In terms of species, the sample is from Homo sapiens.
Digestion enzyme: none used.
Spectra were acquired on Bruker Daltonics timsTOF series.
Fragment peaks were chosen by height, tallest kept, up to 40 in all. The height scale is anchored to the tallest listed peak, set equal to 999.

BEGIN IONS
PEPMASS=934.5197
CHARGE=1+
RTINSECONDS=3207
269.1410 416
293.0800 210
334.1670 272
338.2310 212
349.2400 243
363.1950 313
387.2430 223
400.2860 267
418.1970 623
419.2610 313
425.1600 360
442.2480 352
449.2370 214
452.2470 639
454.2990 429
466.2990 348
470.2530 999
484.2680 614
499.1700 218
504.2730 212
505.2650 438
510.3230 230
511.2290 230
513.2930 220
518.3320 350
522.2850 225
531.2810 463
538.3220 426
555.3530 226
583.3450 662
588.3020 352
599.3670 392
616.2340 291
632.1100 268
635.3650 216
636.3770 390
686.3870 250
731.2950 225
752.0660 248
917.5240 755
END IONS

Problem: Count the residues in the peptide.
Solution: The peptide is 9 residues long.

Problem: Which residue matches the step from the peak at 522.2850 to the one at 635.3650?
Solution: They sit 113.0800 apart, and that matches leucine or isoleucine (L/I) (residue mass 113.0841).

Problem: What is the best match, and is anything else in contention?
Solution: AEVLGLYGL (confidence 0.99)

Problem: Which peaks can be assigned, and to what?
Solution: y5 (522.29); y6 (635.37); b5 (470.25); b6 (583.35); b5-H2O (452.25); a6 (555.35); prec-NH3 (917.52)